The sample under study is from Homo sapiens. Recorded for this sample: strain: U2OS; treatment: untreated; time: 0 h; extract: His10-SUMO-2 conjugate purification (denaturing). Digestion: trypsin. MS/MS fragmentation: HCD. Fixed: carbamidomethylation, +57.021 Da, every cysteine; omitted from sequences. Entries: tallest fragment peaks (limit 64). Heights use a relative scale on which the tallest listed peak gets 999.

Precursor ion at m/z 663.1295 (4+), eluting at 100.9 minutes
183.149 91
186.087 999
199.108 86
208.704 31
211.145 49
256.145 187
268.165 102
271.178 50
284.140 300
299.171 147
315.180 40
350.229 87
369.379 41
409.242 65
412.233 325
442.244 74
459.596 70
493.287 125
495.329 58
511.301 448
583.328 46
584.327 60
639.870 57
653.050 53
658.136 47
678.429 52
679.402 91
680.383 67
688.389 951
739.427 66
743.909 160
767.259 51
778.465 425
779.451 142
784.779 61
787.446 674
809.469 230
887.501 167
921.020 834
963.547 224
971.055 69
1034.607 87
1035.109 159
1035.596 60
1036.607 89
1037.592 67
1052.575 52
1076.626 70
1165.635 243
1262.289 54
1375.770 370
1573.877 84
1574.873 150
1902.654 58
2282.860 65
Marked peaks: 409.242 [y3 +YVK]; 678.429 [y5 +LR]; 1036.607 [y8 +NMI]; 1165.635 [y9 +E]; 583.328 [y9++]; 639.870 [y10++ +I]; 1375.770 [y11 +P]; 688.389 [y11++]; 1573.877 [y13 +PT]; 787.446 [y13++]; 921.020 [y16++ +PGL]; 1034.607 [y18++ +KV]; 186.087 [b2 +AN]; 299.171 [b3 +I]; 809.469 [b7]; 963.547 [b9 +PG]; 1076.626 [b10 +L]; 271.178 [a3]; 183.149 [internal IP-CO]; 199.108 [internal PT]; 211.145 [internal IP]; 256.145 [internal PW-CO]; 268.165 [internal PGL]; 284.140 [internal PW]; 315.180 [internal WK]; 412.233 [internal PWK]; 511.301 [internal PWKV]; 1035.109 [y18++ iso1]; 1574.873 [y13 iso1]
Top hit: ANIPWKVPGLPTPIENMILRYVK
Match probability: 0.99
Close rivals: n/a
Precursor error: +0.5 ppm; Explained intensity: 76%; Cleavages seen: 12 of 22; Protein's organism: Homo sapiens